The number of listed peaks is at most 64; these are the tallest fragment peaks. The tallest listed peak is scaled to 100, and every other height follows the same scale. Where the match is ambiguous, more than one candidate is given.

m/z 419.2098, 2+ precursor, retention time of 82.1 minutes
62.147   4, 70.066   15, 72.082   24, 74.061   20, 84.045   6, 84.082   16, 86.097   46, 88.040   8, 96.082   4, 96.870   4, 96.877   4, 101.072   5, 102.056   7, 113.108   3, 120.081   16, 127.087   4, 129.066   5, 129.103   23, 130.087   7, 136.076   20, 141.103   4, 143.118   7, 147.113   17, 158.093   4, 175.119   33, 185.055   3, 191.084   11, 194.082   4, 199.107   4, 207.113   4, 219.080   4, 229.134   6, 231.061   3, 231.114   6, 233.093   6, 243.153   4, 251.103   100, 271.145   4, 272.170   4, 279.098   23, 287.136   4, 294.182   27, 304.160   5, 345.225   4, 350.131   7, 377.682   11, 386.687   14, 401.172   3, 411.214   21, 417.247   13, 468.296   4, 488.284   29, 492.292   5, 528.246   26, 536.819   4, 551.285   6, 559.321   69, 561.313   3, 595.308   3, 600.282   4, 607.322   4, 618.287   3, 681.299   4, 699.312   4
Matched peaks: y1 +R = 175.119 | y2 +E = 304.160 | y3 +L = 417.247 | y4 +A = 488.284 | y5 +A = 559.321 | b2 +DY = 279.098 | b3 +A = 350.131 | y1-NH3 = 158.093 | y2-NH3 = 287.136 | a1 = 88.040 | a2 = 251.103 | imm(E-H2O) = 84.045 | imm(L/I) = 86.097 | imm(E) = 102.056 | imm(Y) = 136.076
Candidate: DYAALER
Conf.: 99%
Formula: C36H56N10O13; Calculated monoisotopic mass: 836.4028 Da; Error: +2.6 ppm; Backbone bonds with an ion: 5 of 6; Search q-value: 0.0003

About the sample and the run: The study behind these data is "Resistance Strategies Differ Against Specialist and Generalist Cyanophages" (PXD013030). The sample: organism: Synechococcus; treatment: cyanophage infection. The proteins were cleaved with trypsin. Instrument = Q Exactive; fragmentation = HCD.